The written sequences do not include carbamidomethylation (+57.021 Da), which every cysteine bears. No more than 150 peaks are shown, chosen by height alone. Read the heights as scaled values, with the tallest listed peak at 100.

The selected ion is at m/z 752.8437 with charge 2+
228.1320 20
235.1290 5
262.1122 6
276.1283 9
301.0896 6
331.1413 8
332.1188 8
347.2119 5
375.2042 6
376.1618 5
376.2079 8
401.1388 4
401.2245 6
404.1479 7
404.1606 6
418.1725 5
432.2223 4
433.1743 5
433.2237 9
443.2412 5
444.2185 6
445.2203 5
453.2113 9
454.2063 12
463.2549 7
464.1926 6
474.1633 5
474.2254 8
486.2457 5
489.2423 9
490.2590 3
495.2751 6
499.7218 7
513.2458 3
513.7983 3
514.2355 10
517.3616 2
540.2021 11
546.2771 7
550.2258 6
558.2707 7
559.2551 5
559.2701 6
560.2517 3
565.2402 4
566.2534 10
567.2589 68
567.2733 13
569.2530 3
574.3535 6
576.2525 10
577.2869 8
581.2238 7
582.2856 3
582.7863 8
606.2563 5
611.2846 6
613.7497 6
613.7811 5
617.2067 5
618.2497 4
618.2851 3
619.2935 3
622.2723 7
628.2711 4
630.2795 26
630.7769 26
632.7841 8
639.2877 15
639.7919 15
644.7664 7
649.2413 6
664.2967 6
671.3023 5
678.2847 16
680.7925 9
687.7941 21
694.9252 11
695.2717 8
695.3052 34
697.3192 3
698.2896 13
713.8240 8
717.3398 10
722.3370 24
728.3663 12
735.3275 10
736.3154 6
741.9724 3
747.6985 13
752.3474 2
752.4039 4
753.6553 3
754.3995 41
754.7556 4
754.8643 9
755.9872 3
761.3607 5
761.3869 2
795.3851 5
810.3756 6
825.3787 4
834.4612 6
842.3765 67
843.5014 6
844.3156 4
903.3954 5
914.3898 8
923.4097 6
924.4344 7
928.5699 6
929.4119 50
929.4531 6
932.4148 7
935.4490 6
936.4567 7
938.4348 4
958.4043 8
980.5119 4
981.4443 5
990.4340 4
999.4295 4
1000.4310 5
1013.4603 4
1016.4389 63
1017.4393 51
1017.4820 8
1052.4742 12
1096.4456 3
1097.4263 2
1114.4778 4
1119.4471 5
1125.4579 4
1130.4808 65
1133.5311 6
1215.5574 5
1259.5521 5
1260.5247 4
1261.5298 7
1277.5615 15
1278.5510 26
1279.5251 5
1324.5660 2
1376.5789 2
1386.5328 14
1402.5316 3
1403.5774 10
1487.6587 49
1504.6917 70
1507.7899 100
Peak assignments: 453.2113: y3+, 567.2589: y4+, 695.3052: y5+, 842.3765: y6+, 929.4119: y7+, 1016.4389: y8+, 1130.4808: y9+, 1277.5615: y10+, 639.2877: y10++, 228.1320: b2+, 375.2042: b3+, 489.2423: b4+, 810.3756: b7+, 938.4348: b8+, 1052.4742: b9+, 1215.5574: b10+, 550.2258: y4-NH3+, 678.2847: y5-NH3+, 999.4295: y8-NH3+, 499.7218: y8-H2O++, 1259.5521: y10-H2O+, 1260.5247: y10-NH3+, 630.2795: y10-H2O++, 630.7769: y10-NH3++, 687.7941: y11-NH3++, 558.2707: b5-H2O+, 559.2551: b5-NH3+, 347.2119: a3+, 376.1618: int NFN, 639.7919: y10++ M+1, 1000.4310: y8-NH3+ M+1, 1017.4393: y8+ M+1
Peptide call: LNFNSSFQNYDR
Conf.: 0.99
PTMs: none; Calculated monoisotopic mass: 1503.6743 Da; Explained intensity: 40%; Bonds covered: 9 of 11; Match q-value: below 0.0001; Neutral mass: 1503.673 Da; Order not fixed by the main ion series: L1-N2, D11-R12

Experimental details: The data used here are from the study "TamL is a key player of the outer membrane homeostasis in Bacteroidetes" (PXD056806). Sample source (organism): Flavobacterium johnsoniae. Proteins were digested with trypsin. The data come from timsTOF Pro.